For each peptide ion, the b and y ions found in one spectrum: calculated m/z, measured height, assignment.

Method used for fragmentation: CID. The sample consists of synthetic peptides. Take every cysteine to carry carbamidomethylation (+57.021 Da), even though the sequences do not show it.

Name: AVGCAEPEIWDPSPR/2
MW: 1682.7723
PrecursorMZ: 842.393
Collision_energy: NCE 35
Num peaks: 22
272.17 2 y2
388.16 3 b4
456.26 52 y4
459.20 4 b5
500.25 2 y8(2+)
571.28 16 y5
588.24 25 b6
685.30 4 b7
728.83 8 y12(2+)
757.36 36 y6
806.87 8 y14(2+)
814.34 17 b8
870.45 5 y7
927.42 18 b9
999.49 2 y8
1096.54 100 y9
1113.50 18 b10
1225.58 16 y10
1228.53 39 b11
1296.62 12 y11
1412.62 2 b13
1513.67 2 y13

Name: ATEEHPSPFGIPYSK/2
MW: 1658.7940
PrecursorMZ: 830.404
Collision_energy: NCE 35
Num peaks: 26
397.21 4 y3
431.18 1 b4
494.26 71 y4
546.79 2 y10(2+)
568.24 36 b5
607.34 3 y5
615.32 7 y11(2+)
632.30 1 b12(2+)
664.37 5 y6
665.29 6 b6
679.84 7 y12(2+)
744.36 4 y13(2+)
752.32 7 b7
757.35 2 b14(2+)
794.89 4 y14(2+)
811.43 1 y7
908.49 15 y8
995.52 9 y9
996.44 9 b9
1053.46 5 b10
1092.57 100 y10
1166.55 86 b11
1229.63 7 y11
1263.60 1 b12
1426.66 5 b13
1513.70 2 b14

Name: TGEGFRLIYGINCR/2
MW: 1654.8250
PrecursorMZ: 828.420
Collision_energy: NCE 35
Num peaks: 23
335.15 2 y2
448.23 1 y7(2+)
449.19 5 y3
492.21 1 b5
562.28 3 y4
582.82 2 y9(2+)
604.33 1 b11(2+)
619.30 19 y5
648.31 11 b6
656.35 2 y10(2+)
684.86 100 y11(2+)
749.39 3 y12(2+)
761.39 5 b7
777.90 3 y13(2+)
782.36 43 y6
874.48 13 b8
895.45 22 y7
1008.53 29 y8
1037.54 12 b9
1094.56 6 b10
1207.65 13 b11
1321.69 7 b12
1481.72 3 b13

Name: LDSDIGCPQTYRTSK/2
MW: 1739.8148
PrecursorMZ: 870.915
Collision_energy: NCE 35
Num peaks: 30
316.15 2 b3
335.19 2 y3
431.18 9 b4
491.29 9 y4
544.26 6 b5
570.78 4 y9(2+)
599.29 9 y10(2+)
601.28 2 b6
654.36 10 y5
655.83 66 y11(2+)
713.34 6 y12(2+)
754.35 1 b13(2+)
755.40 13 y6
756.86 100 y13(2+)
761.31 10 b7
797.86 4 b14(2+)
814.37 9 y14(2+)
858.37 1 b8
883.46 1 y7
980.52 80 y8
986.42 2 b9
1087.47 2 b10
1140.55 11 y9
1197.57 48 y10
1250.54 2 b11
1310.65 6 y11
1406.64 6 b12
1425.68 1 y12
1507.68 3 b13
1594.72 2 b14

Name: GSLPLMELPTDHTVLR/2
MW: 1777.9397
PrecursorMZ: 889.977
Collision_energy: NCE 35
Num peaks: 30
355.20 1 b4
387.27 1 y3
468.28 2 b5
488.32 4 y4
526.30 2 y9(2+)
590.82 1 y10(2+)
599.32 3 b6
625.38 15 y5
646.32 1 b12(2+)
656.34 7 y11(2+)
712.88 2 y12(2+)
728.36 7 b7
740.40 4 y6
746.38 3 b14(2+)
761.41 94 y13(2+)
802.92 3 b15(2+)
817.95 11 y14(2+)
841.45 16 b8
861.47 23 y15(2+)
938.50 100 b9
1051.59 33 y9
1154.58 1 b11
1180.63 20 y10
1291.64 3 b12
1311.67 10 y11
1392.68 1 b13
1424.76 1 y12
1491.75 2 b14
1521.81 4 y13
1604.84 3 b15